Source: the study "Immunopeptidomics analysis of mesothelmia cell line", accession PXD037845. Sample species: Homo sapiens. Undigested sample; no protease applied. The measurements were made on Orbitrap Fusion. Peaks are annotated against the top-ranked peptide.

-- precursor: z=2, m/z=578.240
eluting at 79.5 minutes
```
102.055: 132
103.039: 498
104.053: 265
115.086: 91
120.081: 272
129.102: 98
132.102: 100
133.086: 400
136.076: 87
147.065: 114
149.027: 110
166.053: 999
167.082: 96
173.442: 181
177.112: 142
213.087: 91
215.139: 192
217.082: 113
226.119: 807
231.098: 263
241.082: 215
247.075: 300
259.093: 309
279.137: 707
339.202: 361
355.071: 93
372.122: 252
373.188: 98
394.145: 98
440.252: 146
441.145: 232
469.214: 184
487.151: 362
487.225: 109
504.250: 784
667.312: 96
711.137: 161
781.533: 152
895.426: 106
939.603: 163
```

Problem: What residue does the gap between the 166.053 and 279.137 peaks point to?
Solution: Gap of 113.084 observed, consistent with residue mass 113.084 for leucine or isoleucine (L/I).

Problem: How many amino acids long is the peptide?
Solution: 9 residues long.

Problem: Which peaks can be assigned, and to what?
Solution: a1 (102.055), immonium M (104.053), immonium F (120.081), y1 (166.053), y2-64 (215.139), internal PQ (226.119), a2 (231.098), b2-18 (241.082), internal MD (247.075), b2 (259.093), y2 (279.137), internal PQL (339.202), b3-18 (372.122), internal FPQ (373.188), internal MDF (394.145), y4-64 (440.252), b4-18 (487.151), y4-17 (487.225), y4 (504.250)

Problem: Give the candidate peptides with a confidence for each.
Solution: EEMDFPQLM[+15.9949] (prob. 0.99)